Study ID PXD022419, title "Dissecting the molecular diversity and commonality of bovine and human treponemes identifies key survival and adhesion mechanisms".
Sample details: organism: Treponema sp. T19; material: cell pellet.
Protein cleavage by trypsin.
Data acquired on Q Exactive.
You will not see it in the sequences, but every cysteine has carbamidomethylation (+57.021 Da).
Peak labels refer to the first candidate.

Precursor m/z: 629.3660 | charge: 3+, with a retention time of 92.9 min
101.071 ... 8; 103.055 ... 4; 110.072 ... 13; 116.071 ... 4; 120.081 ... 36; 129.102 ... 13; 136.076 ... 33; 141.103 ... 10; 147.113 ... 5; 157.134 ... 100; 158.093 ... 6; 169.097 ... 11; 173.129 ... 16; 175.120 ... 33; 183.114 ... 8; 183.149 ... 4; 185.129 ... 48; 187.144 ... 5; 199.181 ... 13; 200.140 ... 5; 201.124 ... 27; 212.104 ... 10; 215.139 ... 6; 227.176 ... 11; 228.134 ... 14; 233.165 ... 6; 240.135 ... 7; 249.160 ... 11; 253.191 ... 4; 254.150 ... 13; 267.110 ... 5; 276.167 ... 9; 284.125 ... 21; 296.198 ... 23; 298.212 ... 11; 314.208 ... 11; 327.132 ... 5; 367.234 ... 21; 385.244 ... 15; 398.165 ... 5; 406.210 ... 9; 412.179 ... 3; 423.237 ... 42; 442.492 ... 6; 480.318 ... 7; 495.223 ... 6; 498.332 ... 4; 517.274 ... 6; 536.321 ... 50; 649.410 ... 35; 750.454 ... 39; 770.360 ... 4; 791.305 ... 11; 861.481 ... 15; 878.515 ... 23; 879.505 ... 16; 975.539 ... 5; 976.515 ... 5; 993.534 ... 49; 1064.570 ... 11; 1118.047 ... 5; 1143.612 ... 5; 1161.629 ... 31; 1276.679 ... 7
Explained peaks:
175.120	y1 +R
276.167	y2 +T
423.237	y3 +F
536.321	y4 +L
649.410	y5 +L
750.454	y6 +T
878.515	y7 +Q
993.534	y8 +D
1064.570	y9 +A
1161.629	y10 +P
185.129	b2 +AI
298.212	b3 +L
385.244	b4 +S
498.332	b5 +L
158.093	y1-NH3
406.210	y3-NH3
861.481	y7-NH3
975.539	y8-H2O
976.515	y8-NH3
1143.612	y10-H2O
367.234	b4-H2O
480.318	b5-H2O
157.134	a2
141.103	internal PA-CO
169.097	internal PA
173.129	internal LS-CO
183.114	internal LS-H2O
187.144	internal TL-CO
199.181	internal IL-CO
200.140	internal IN-CO
201.124	internal LS
212.104	internal NP
215.139	internal TL
227.176	internal IL
228.134	internal IN
284.125	internal PAD
296.198	internal ILS-H2O
314.208	internal ILS
398.165	internal NPAD
101.071	Imm-Q
120.081	Imm-F
Best match: AILSLINPADQTLLFTR (confidence 99%)
Modifications: none
Theoretical neutral mass: 1885.0673 Da
Error: +4.7 ppm
Protein: ParB-like partition protein (HMPREF9195_00251, A0AA87NSZ4)
Precursor neutral mass: 1885.076 Da
Residues whose order the peaks leave open: A1-I2, I6-N7